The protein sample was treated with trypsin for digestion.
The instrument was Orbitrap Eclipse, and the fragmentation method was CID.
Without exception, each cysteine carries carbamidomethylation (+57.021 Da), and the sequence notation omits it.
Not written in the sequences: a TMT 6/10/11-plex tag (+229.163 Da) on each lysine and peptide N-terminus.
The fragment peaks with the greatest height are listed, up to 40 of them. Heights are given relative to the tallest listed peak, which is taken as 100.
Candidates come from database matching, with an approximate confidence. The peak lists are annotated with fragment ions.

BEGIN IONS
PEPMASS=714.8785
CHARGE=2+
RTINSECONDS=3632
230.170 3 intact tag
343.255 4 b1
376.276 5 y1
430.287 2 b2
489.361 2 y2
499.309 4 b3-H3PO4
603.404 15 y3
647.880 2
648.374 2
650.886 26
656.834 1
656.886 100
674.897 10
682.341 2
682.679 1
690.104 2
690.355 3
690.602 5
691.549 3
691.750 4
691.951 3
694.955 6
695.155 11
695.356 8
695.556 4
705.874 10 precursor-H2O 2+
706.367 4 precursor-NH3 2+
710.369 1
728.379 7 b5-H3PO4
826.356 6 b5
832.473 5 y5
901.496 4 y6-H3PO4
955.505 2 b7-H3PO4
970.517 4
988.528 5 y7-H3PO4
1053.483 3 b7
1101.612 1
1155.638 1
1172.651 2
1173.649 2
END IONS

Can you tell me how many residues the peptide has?
It has 8 residues.

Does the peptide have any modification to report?
Yes. What should be reported: phosphorylation on S3.

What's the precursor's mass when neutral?
The m/z less the proton mass (1.00728), all multiplied by 2, is 1427.742 Da.

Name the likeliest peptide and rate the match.
LSS[Phospho]NDNIK (prob. 0.98)

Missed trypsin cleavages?
Zero.

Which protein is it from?
CSC1-like protein, putative (PF3D7_1250200, Q8I4T2), residues 342 to 349.

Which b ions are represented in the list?
b1, b2, b5 and b7.